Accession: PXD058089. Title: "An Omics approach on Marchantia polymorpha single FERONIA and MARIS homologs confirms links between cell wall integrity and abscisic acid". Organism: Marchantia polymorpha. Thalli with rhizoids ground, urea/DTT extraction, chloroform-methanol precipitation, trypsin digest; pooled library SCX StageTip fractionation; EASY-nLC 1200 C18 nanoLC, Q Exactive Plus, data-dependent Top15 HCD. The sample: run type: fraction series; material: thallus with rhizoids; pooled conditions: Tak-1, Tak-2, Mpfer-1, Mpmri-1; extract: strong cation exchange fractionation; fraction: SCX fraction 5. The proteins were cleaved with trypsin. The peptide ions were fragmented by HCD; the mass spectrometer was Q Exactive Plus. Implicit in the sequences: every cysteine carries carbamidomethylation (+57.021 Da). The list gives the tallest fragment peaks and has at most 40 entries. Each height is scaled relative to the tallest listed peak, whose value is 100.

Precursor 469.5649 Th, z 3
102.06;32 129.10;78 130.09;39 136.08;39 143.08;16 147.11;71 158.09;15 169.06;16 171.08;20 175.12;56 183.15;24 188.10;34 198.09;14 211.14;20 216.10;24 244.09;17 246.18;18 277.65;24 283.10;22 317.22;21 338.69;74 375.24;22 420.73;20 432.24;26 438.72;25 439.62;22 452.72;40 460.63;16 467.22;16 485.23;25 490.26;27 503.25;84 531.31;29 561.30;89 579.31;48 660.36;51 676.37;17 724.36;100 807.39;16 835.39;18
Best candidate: KASSEPM(+15.99)EVDAVK [99%]
Theoretical neutral mass: 1405.6759 Da; Precursor mass error: -2.1 ppm; Bond coverage: 8 of 12; From protein: peptidylprolyl isomerase (AXG93_2490s1560, A0A176W7I9); Location: 563-575
Assignments: 102.06: imm E, 129.10: y1-H2O, 130.09: y1-NH3, 147.11: y1, 246.18: y2, 317.22: y3, 420.73: y8-CH4SO^2+, 432.24: y4, 452.72: y8^2+, 485.23: b5-H2O, 503.25: b5, 531.31: y5, 660.36: y6, 807.39: y7
Likely also present: NTYADTVR (2+), giving 175.12: y1, 216.10: b2, 375.24: y3, 490.26: y4, 561.30: y5, 724.36: y6